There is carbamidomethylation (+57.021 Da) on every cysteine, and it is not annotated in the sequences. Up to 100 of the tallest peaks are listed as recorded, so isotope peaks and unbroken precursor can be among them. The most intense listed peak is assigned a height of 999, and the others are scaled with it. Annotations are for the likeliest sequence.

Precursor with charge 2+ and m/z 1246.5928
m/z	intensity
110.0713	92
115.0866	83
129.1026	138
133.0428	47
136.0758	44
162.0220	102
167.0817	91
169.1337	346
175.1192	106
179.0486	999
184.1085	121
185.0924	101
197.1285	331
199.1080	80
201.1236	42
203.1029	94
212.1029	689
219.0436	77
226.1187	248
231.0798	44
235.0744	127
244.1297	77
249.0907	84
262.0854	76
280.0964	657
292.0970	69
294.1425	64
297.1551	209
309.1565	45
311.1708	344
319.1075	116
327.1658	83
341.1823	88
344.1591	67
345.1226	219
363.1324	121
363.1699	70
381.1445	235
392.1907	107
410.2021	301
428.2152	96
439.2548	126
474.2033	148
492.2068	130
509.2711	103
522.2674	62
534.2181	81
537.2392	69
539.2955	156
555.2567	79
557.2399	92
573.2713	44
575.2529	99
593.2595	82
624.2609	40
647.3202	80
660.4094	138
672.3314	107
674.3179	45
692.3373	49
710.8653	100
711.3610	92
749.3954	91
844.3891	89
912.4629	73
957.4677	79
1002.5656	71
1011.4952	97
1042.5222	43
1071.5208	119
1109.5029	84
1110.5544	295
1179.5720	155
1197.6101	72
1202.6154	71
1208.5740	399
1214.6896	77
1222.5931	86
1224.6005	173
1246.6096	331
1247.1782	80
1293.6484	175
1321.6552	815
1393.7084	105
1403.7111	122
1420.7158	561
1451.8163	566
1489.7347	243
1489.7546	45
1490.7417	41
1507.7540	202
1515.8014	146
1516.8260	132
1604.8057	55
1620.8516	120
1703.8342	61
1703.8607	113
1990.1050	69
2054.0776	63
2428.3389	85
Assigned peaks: 110.0713 [H immonium], 133.0428 [C(cam) immonium], 136.0758 [Y immonium], 169.1337 [a2], 179.0486 [y1], 184.1085 [internal PN-CO], 185.0924 [internal TT-H2O], 197.1285 [b2], 199.1080 [internal PT], 201.1236 [internal SL], 203.1029 [internal TT], 212.1029 [internal PN], 226.1187 [internal SGV-H2O], 231.0798 [internal TM[Oxidation]-H2O], 235.0744 [internal M[Oxidation]S], 244.1297 [internal SGV], 249.0907 [internal TM[Oxidation]], 262.0854 [y2-H2O], 280.0964 [y2], 292.0970 [internal M[Oxidation]SG], 294.1425 [b3-NH3], 309.1565 [internal PNP], 311.1708 [b3], 363.1324 [y3-H2O], 381.1445 [y3], 410.2021 [internal PNPT], 509.2711 [b5], 534.2181 [internal PTYGD], 537.2392 [y5], 573.2713 [internal PNPTY], 624.2609 [y6], 672.3314 [b6], 710.8653 [b13++], 711.3610 [b13++ iso1], 844.3891 [b8], 957.4677 [b9], 1071.5208 [b10], 1208.5740 [b11], 1321.6552 [b12], 1403.7111 [b13-NH3], 1420.7158 [b13], 1489.7347 [b14-H2O], 1490.7417 [b14-H2O iso1], 1507.7540 [b14], 1620.8516 [b15], 1703.8607 [b16-H2O]
Match: VPNPTYGDLNHLVSLTM[Oxidation]SGVTTC
ID confidence: 99%
Chemical formula: C106H170N28O37S2
Mass error: -0.5 ppm
Intensity explained: 59%
Cleavages seen: 17 of 22
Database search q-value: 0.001
Precursor neutral mass: 2491.171 Da
Residues the ladder does not order: V1-P2, P4-T5, G7-D8, T16-M17, G19-V20

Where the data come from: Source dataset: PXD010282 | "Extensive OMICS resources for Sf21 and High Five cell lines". Organisms in this study: Spodoptera frugiperda and Trichoplusia ni. Experimental condition: strain: Sf21; material: cells; extract: tryptic peptides, high pH reversed-phase prefractionated; method: MaxQuant Andromeda peak list, HCD FTMS. Cleavage enzyme: trypsin. These are deconvoluted peaks, so an ion of higher charge, the precursor included, can appear at its 1+ m/z.